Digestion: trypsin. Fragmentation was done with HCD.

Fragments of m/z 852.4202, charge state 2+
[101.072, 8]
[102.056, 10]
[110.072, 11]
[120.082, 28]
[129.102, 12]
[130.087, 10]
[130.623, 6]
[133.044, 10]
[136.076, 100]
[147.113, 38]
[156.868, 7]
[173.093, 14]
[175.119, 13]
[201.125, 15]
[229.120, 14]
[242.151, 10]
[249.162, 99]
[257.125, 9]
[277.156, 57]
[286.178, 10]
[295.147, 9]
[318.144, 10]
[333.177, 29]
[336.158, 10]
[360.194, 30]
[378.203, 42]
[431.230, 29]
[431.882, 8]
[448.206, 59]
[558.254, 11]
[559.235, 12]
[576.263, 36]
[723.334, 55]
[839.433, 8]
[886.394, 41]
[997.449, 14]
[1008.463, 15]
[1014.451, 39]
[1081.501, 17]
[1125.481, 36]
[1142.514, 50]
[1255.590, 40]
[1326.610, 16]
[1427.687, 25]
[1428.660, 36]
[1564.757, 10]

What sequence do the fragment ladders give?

The precursor is at m/z 852.4202, its charge is 2+, and its neutral mass is 1702.826 Da.

Stepping through the y ions from the C-terminus, beginning from water plus a proton (19.018):
y1 147.113: +128.095 = K
y(n) 333.177: +186.064 = tentatively W, or A + D, or E + G, order unknown
y(n) 448.206: +115.029 = tentatively D
y(n) 576.263: +128.057 = Q
y(n) 723.334: +147.071 = F
y(n) 886.394: +163.060 = Y
y(n) 1014.451: +128.057 = Q
y(n) 1142.514: +128.063 = Q
y(n) 1255.590: +113.076 = L/I
y(n) 1427.687: +172.097 = tentatively A + T, order unknown
Gap from the last y ion to MH+: 276.15 = tentatively L/I + Y, order unknown

With a proton (1.007) as the starting point, the b ladder from the N-terminus reads:
b2 277.156: +276.149 = tentatively L/I + Y, order unknown
b3 378.203: +101.047 = T

From b 378.203, y 1255.590 and the neutral mass: 71.05 = A

The steps fix (276.149 Da)TALQQYFQ(115.029 Da)(186.064 Da)K, where a mass stands for residues that they leave open. Each L may be isoleucine.

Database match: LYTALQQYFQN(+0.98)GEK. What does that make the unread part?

276.149: LY, 276.147 by calculation
115.029: N(+0.98), 115.027 by calculation
186.064: GE, 186.064 by calculation
Total: 1702.820 Da calculated, 1702.826 Da from the precursor.

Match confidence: 0.99
What each peak is: imm(Y) (136.076) | a2 (249.162) | y4 (448.206) | b2 (277.156) | y6 (723.334) | y9 (1142.514) | b3 (378.203) | y7 (886.394) | y10 (1255.590) | y8 (1014.451) | y1 (147.113) | y9-NH3 (1125.481) | y5 (576.263) | b3-H2O (360.194) | b4-H2O (431.230) | y3 (333.177) | imm(F) (120.082) | y12 (1427.687) | int. TA (173.093) | y1-H2O (129.102) | y5-NH3 (559.235) | y5-H2O (558.254) | imm(E) (102.056) | int. YTA (336.158) | y1-NH3 (130.087) | int. YTA-H2O (318.144) | int. LQ (242.151) | int. TAL (286.178) | int. QQ (257.125) | imm(Q) (101.072)